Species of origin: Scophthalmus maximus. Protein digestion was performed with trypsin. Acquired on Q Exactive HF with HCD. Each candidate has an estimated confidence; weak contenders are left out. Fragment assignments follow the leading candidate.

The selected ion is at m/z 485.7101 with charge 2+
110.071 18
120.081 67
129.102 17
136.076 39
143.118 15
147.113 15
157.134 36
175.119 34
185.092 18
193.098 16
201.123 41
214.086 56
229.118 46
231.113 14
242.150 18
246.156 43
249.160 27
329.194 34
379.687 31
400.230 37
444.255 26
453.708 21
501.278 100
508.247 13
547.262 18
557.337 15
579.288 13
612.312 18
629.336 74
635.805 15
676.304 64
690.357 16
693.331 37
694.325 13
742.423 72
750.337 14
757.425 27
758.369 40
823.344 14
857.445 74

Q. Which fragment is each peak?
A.
F immonium: 120.081
y5: 676.304
y2: 246.156
y1: 175.119
p-64(2+): 453.708
y4: 547.262
b2-64: 231.113
y6: 823.344

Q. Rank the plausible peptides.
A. FM[Oxidation]EWDAR - firm

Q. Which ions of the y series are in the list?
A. y1, y2, y4, y5 and y6.

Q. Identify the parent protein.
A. NADH dehydrogenase [ubiquinone] 1 alpha subcomplex subunit 9, mitochondrial (SMAX5B_017795, A0A2U9BY86), residues 108 to 114; number of other genes with the same peptide: 1.

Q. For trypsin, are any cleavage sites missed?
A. No missed cleavages.

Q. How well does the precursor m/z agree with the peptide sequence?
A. Taking 485.7080 as the calculated m/z, the error equals +4.3 ppm.